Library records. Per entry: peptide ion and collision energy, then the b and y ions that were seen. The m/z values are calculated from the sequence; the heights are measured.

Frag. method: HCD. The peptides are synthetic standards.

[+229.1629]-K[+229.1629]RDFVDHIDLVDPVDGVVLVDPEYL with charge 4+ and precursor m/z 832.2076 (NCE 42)
132.10 [5][y1] 295.17 [21][y2] 407.24 [12][b6^3+] 429.78 [8][b3^2+]
452.93 [8][b7^3+] 521.26 [12][y4] 528.97 [98][b9^3+] 566.66 [26][b10^3+]
599.69 [7][b11^3+] 610.36 [75][b6^2+] 638.03 [84][b12^3+] 670.38 [12][b13^3+]
678.89 [37][b7^2+] 735.44 [12][b8^2+] 741.74 [6][b15^3+] 760.75 [6][b16^3+]
792.95 [75][b9^2+] 849.49 [32][b10^2+] 858.56 [7][b3] 899.02 [22][b11^2+]
956.54 [100][b12^2+] 1112.11 [4][b15^2+] 1140.62 [8][b16^2+] 1219.72 [14][b6]

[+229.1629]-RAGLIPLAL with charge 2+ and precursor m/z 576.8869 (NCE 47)
132.10 [36][y1] 203.14 [24][y2] 314.21 [54][b4^2+] 316.22 [2][y3]
370.75 [48][b5^2+] 386.27 [18][b1] 413.28 [4][y4] 419.28 [100][b6^2+]
457.31 [4][b2] 475.82 [13][b7^2+] 514.33 [29][b3] 627.41 [88][b4]
740.50 [48][b5] 837.55 [3][b6] 950.63 [3][b7]

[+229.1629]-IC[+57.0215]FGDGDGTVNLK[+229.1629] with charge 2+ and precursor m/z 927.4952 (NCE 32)
343.25 [55][b1] 376.28 [55][y1] 489.36 [26][y2] 503.28 [36][b2]
603.40 [38][y3] 650.35 [18][b3] 702.47 [13][y4] 707.37 [13][b4]
803.52 [5][y5] 822.40 [100][b5] 860.54 [78][y6] 879.42 [7][b6]
975.57 [7][y7] 994.45 [69][b7] 1032.59 [77][y8] 1051.47 [6][b8]
1147.62 [9][y9] 1152.52 [12][b9] 1204.64 [19][y10] 1251.59 [9][b10]
1351.71 [11][y11] 1365.63 [17][b11] 1478.71 [10][b12] 1511.74 [23][y12]

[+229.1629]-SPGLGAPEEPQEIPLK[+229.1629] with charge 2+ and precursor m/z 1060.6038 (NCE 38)
317.20 [39][b1] 376.28 [38][y1] 471.28 [9][b3] 489.36 [3][y2]
584.36 [12][b4] 586.41 [100][y3] 641.38 [22][b5] 699.50 [12][y4]
712.42 [28][b6] 828.54 [3][y5] 938.51 [5][b8] 1053.65 [11][y7]
1067.56 [14][b9] 1182.69 [2][y8] 1292.67 [1][b11] 1408.79 [3][y10]
1421.71 [2][b12] 1534.80 [1][b13]

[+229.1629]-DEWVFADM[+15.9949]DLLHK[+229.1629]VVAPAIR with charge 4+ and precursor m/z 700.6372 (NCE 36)
175.12 [27][y1] 345.20 [6][b1] 407.27 [6][y9^3+] 456.29 [14][y4]
474.24 [25][b2] 482.66 [3][y11^3+] 527.33 [20][y5] 541.87 [37][y8^2+]
570.01 [4][y13^3+] 608.35 [2][y14^3+] 610.40 [74][y9^2+] 626.40 [24][y6]
632.03 [4][y15^3+] 660.32 [67][b3] 666.94 [41][y10^2+] 681.05 [5][y16^3+]
723.48 [19][y11^2+] 758.41 [6][b15^3+] 759.39 [100][b4] 780.99 [20][y12^2+]
854.51 [8][y13^2+] 906.46 [29][b5] 912.02 [9][y14^2+] 947.54 [9][y15^2+]
977.49 [14][b6] 1021.08 [9][y16^2+] 1092.52 [16][b7] 1354.58 [6][b9]

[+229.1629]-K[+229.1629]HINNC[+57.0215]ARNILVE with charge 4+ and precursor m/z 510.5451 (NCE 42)
148.06 [57][y1] 247.13 [14][y2] 294.22 [11][b1^2+] 317.88 [3][b4^3+]
355.89 [2][b5^3+] 362.75 [40][b2^2+] 409.23 [2][b6^3+] 419.29 [17][b3^2+]
476.31 [9][b4^2+] 484.95 [58][b8^3+] 522.96 [100][b9^3+] 533.33 [10][b5^2+]
560.66 [29][b10^3+] 587.43 [7][b1] 598.35 [7][b11^3+] 613.35 [7][b6^2+]
648.87 [6][b7^2+] 724.49 [2][b2] 726.92 [5][b8^2+] 783.94 [16][b9^2+]
840.48 [5][b10^2+]

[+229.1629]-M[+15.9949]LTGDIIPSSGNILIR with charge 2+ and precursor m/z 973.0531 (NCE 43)
175.12 [100][y1] 288.20 [16][y2] 377.21 [39][b1] 401.29 [18][y3]
490.29 [5][b2] 514.37 [14][y4] 628.41 [7][y5] 685.44 [18][y6]
763.39 [27][b5] 772.47 [14][y7] 859.50 [9][y8] 876.47 [16][b6]
956.55 [86][y9] 989.55 [7][b7] 1069.64 [25][y10] 1182.72 [80][y11]
1297.75 [7][y12] 1354.77 [39][y13] 1455.82 [20][y14] 1568.90 [9][y15]

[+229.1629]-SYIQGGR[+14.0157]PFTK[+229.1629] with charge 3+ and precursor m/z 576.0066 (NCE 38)
317.20 [25][b1] 361.23 [29][y4^2+] 376.28 [25][y1] 446.28 [2][y5^2+]
474.80 [2][y6^2+] 477.32 [45][y2] 480.27 [37][b2] 503.29 [45][b7^2+]
567.34 [17][y8^2+] 593.35 [35][b3] 623.88 [13][y9^2+] 624.39 [31][y3]
675.87 [4][b10^2+] 705.41 [20][y10^2+] 721.44 [100][y4] 778.43 [15][b5]
835.45 [18][b6] 1005.60 [1][y7] 1133.66 [3][y8]

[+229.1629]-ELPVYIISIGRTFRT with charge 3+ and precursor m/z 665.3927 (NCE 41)
276.17 [2][y2] 359.21 [48][b1] 369.21 [2][y6^2+] 423.24 [7][y3]
425.75 [2][y7^2+] 469.26 [3][y8^2+] 472.30 [82][b2] 524.28 [6][y4]
525.81 [3][y9^2+] 569.35 [13][b3] 582.35 [3][y10^2+] 663.88 [6][y11^2+]
668.42 [100][b4] 680.38 [2][y5] 713.41 [2][y12^2+] 735.95 [2][b11^2+]
737.41 [2][y6] 761.94 [23][y13^2+] 786.47 [2][b12^2+] 818.48 [12][y14^2+]
831.48 [74][b5] 850.49 [1][y7] 860.01 [5][b13^2+] 937.52 [4][y8]
944.57 [18][b6] 1050.61 [3][y9] 1163.69 [2][y10]

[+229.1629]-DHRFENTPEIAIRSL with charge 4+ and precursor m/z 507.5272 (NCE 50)
110.07 [47][immonium H] 132.10 [6][y1] 219.13 [5][y2] 241.63 [4][b2^2+]
319.68 [17][b3^2+] 345.20 [100][b1] 375.24 [24][y3] 393.22 [5][b4^2+]
457.74 [21][b5^2+] 482.26 [14][b2] 488.32 [30][y4] 514.76 [41][b6^2+]
559.36 [71][y5] 565.28 [5][b7^2+] 672.44 [20][y6] 801.48 [7][y7]

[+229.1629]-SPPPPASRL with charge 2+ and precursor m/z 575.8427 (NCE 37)
132.10 [3][y1] 288.20 [3][y2] 317.20 [100][b1] 320.69 [15][y6^2+]
369.22 [15][y7^2+] 414.26 [12][b2] 417.75 [23][y8^2+] 510.30 [18][b8^2+]
511.31 [4][b3] 543.32 [8][y5] 640.38 [21][y6] 737.43 [25][y7]
776.45 [6][b6] 834.48 [95][y8] 863.48 [3][b7]

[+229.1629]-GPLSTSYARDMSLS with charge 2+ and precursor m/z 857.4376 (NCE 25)
219.13 [3][y2] 287.19 [23][b1] 497.33 [9][b3] 581.82 [13][b9^2+]
584.36 [9][b4] 639.34 [58][b10^2+] 685.41 [6][b5] 704.86 [16][b11^2+]
708.33 [4][y6] 714.35 [4][y13^2+] 748.37 [27][b12^2+] 772.44 [7][b6]
779.37 [4][y7] 804.92 [100][b13^2+] 935.50 [4][b7] 1006.54 [3][b8]
1029.47 [3][y9] 1130.51 [6][y10] 1217.55 [5][y11] 1427.68 [7][y13]